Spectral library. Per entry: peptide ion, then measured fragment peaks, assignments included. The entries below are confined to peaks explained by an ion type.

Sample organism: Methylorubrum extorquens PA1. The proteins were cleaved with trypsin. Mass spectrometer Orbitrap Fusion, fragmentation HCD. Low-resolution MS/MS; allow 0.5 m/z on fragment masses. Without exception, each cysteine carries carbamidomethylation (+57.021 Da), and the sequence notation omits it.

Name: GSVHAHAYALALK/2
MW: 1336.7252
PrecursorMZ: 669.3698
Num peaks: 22
110.2 15 immonium H
129.2 34 y(1)-H2O
147.1 31 y(1)
260.3 15 y(2)
331.3 27 y(3)
353.2 18 a(4)
381.1 18 b(4)
434.2 11 b(5)-H2O
444.3 20 y(4)
447.7 35 b(9)^2
452.1 56 b(5)
515.2 15 y(5)
547.9 100 y(10)^2
678.5 10 y(6)
823.5 21 b(8)
886.6 52 y(8)
887.6 19 y(8) iso1
957.6 44 y(9)
958.7 14 y(9) iso1
1078.6 29 b(11)
1079.7 15 b(11) iso1
1191.7 13 b(12)
Certainty: 99%